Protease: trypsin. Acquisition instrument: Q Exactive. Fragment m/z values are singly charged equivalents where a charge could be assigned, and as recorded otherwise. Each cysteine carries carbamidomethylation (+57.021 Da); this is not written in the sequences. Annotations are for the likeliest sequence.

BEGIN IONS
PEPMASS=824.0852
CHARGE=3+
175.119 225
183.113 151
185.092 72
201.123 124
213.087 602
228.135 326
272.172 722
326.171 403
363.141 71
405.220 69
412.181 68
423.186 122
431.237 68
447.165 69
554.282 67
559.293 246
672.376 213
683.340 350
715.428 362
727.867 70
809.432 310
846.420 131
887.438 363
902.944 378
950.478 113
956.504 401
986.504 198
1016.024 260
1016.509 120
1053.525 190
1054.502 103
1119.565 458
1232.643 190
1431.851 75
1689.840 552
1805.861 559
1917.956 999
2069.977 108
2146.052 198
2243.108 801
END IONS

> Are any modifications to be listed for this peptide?
Negative.

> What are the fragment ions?
y1 175.119 | PD-CO internal 185.092 | PD internal 213.087 | b2 228.135 | PDI internal 326.171 | y6++ 405.220 | b4-NH3 423.186 | y3 431.237 | PDILD internal 554.282 | y4 559.293 | y5 672.376 | y6 809.432 | y14++ 902.944 | y15-H2O++ 950.478 | y7 956.504 | y16++ 1016.024 | y8 1119.565 | y9 1232.643 | y13 1689.840 | y15 1917.956 | y17 2146.052 | y18 2243.108

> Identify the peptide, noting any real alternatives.
LNPDILDSNQQLYFHLQQQR 99%

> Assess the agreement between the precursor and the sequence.
From the calculated m/z, 824.0873, an error of -2.5 ppm follows.